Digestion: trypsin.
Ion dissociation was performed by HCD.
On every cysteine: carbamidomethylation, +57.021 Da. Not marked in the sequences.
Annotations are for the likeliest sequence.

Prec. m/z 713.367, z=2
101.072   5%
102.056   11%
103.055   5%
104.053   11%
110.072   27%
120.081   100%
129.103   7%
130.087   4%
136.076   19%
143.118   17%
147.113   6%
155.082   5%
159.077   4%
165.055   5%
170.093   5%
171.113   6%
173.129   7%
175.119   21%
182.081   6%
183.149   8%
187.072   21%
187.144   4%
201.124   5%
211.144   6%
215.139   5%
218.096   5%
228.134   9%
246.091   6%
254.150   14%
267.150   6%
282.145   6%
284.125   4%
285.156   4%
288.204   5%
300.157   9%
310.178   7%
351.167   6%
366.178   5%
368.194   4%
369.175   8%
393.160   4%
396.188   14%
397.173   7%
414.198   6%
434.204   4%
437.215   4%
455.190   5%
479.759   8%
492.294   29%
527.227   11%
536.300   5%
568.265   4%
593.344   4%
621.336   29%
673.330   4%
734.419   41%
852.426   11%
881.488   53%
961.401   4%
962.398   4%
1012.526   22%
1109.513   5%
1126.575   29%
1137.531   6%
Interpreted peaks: 175.119 = y(1) +R | 288.204 = y(2) +I | 492.294 = y(4) +GF | 621.336 = y(5) +E | 734.419 = y(6) +L | 881.488 = y(7) +F | 1012.526 = y(8) +M | 1126.575 = y(9) +N | 187.072 = b(2) +EG | 300.157 = b(3) +I | 414.198 = b(4) +N | 282.145 = b(3)-H2O | 396.188 = b(4)-H2O | 397.173 = b(4)-NH3 | 527.227 = b(5)-H2O | 102.056 = a(1) | 159.077 = a(2) | 143.118 = int(GI-CO) | 171.113 = int(GI) | 218.096 = int(NM-CO) | 228.134 = int(IN) | 246.091 = int(NM) | 285.156 = int(GIN) | 393.160 = int(NMF) | 104.053 = immonium M | 120.081 = immonium F
Rank 1: EGINMFLEGFIR (firm, 99%)
Calculated monoisotopic mass: 1424.7122 Da | Cleavages seen: 9 of 11 | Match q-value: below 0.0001 | Precursor neutral mass: 1424.719 Da | Order not fixed by the main ion series: E1-G2, G9-F10